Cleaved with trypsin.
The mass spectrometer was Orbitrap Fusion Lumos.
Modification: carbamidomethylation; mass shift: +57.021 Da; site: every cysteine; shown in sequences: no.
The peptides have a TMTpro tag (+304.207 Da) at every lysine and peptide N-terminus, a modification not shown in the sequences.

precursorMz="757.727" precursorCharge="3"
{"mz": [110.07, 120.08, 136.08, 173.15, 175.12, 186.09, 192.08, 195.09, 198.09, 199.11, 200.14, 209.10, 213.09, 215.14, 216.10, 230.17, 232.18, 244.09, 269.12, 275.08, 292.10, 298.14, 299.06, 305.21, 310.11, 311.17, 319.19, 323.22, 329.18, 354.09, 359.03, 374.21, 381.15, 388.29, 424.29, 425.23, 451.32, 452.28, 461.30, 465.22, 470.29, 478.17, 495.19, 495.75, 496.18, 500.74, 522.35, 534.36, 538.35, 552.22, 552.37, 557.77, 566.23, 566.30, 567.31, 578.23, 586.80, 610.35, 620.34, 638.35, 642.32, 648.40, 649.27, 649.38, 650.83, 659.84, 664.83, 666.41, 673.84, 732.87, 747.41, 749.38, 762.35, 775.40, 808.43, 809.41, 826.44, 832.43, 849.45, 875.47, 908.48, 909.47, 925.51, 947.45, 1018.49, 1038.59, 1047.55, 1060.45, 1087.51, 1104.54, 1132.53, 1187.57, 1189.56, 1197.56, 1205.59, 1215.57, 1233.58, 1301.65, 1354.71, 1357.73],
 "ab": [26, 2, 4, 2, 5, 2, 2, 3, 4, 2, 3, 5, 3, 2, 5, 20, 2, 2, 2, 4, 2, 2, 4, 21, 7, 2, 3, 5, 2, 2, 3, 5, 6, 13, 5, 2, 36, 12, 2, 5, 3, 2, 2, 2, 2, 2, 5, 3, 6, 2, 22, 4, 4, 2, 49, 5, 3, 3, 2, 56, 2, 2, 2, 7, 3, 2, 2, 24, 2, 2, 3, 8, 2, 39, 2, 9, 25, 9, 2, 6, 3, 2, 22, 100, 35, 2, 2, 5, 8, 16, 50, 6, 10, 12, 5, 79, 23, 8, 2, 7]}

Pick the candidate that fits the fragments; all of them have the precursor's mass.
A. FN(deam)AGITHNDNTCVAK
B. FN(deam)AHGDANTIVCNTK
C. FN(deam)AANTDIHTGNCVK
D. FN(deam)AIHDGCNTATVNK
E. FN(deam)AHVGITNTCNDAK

Option: B; peptide: FN(deam)AHGDANTIVCNTK. In terms of matched b and y ions, the counts are 5 for A, 16 for B, 4 for C, 4 for D and 7 for E.

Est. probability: 99%
Peak annotations: 451.32 (y1), 552.37 (y2), 666.41 (y3), 826.44 (y4), 925.51 (y5), 1038.59 (y6), 452.28 (b1), 567.31 (b2), 638.35 (b3), 775.40 (b4), 832.43 (b5), 947.45 (b6), 1018.49 (b7), 1132.53 (b8), 1233.58 (b9), 673.84 (b10++), 534.36 (y2-H2O), 648.40 (y3-H2O), 649.38 (y3-NH3), 808.43 (y4-H2O), 809.41 (y4-NH3), 908.48 (y5-NH3), 620.34 (b3-H2O), 465.22 (b6-H2O++), 500.74 (b7-H2O++), 557.77 (b8-H2O++), 1215.57 (b9-H2O), 664.83 (b10-H2O++), 424.29 (a1), 610.35 (a3), 747.41 (a4), 1104.54 (a8), 1205.59 (a9), 186.09 (int. AN), 195.09 (int. HG), 198.09 (int. NT-H2O), 209.10 (int. AH), 215.14 (int. TI), 216.10 (int. NT), 244.09 (int. GDA), 275.08 (int. CN), 310.11 (int. HGD), 311.17 (int. NTI-H2O), 329.18 (int. NTI), 381.15 (int. N(deam)AHG), 110.07 (imm H), 120.08 (imm F), 305.21 (tag ion)